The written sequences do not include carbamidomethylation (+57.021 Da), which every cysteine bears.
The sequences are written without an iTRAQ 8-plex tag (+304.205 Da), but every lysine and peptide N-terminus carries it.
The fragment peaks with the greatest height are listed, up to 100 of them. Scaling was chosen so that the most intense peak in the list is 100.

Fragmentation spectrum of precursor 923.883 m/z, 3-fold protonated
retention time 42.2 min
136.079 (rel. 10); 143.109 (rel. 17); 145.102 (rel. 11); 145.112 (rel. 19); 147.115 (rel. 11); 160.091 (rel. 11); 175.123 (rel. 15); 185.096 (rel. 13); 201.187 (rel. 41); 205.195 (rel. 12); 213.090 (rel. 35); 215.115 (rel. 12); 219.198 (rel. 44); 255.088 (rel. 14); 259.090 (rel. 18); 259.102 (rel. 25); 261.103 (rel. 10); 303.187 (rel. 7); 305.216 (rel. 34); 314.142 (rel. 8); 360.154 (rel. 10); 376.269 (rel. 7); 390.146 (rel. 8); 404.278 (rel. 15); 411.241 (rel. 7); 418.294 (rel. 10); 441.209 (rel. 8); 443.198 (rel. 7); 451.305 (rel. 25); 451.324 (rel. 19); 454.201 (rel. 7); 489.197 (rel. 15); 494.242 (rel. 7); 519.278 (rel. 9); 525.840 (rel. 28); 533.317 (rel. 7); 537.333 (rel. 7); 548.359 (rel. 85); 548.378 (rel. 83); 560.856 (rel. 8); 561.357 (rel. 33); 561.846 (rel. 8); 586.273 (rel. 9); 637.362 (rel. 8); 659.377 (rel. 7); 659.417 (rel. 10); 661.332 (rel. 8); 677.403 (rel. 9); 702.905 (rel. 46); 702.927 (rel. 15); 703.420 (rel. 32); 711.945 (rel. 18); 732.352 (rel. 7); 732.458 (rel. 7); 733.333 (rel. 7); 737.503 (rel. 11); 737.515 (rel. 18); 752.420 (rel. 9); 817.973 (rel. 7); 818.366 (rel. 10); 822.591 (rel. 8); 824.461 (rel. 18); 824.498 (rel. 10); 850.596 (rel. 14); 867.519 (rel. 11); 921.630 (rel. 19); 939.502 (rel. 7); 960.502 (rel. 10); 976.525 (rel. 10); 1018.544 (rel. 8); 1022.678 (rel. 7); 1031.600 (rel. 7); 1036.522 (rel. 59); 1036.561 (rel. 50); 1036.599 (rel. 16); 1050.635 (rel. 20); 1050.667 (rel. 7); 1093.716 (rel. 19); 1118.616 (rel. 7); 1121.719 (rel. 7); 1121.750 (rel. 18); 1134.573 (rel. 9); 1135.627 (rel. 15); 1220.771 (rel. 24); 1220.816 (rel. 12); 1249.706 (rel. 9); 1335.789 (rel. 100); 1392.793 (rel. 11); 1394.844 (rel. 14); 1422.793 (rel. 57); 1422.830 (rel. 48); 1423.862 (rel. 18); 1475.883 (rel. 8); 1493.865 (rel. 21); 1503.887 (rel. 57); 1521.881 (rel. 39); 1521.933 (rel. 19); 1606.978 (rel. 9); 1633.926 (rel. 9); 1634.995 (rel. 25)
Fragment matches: b7 = 1335.789, y2 = 548.378, b9-H2O = 1503.887, y6 = 1036.561, b8 = 1422.830, b5^2 = 561.357, b8-NH3^2 = 703.420, b4^2 = 525.840, b10 = 1634.995, b6 = 1220.771, y1 = 451.324, b3 = 921.630, b9 = 1521.933, a5 = 1093.716, b1 = 737.515, b8-H2O^2 = 702.927, internal-PDFQ[Deamidated] = 489.197, y7 = 1135.627, b2 = 850.596, a8 = 1394.844, b11^2 = 867.519, y15^2 = 960.502, y4 = 824.498, internal-PDF = 360.154, y3 = 677.403, y6-H2O = 1018.544, a2 = 822.591, y5 = 939.502, y7-NH3 = 1118.616, a4 = 1022.678, b4 = 1050.667, b5 = 1121.719
Best match: KLAEAVDSVIVPDFQ[Deamidated]PK - very strong, 99%
Modifications: deamidation on Q15; Chemical formula: C106[13C]21H209N28[15N]3O36; Monoisotopic mass: 2768.6092 Da; Matched intensity: 40%; Protein match: E1 ubiquitin-activating enzyme (Ahy_A07g032472, A0A445C6Y4); Residues: 920-936; Protein's organism: Arachis hypogaea; Neutral mass: 2768.627 Da; Order not fixed by the main ion series: none

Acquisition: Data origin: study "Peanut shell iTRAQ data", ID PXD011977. Source species: Arachis hypogaea. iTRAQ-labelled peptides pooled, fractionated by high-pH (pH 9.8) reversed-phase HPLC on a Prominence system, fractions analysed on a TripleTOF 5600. Recorded for this sample: run type: fraction series; material: shell; extract: high-pH reversed-phase peptide fraction; itraq channels: mixed treatment conditions. For digestion, trypsin was used. MS instrument: TripleTOF 5600.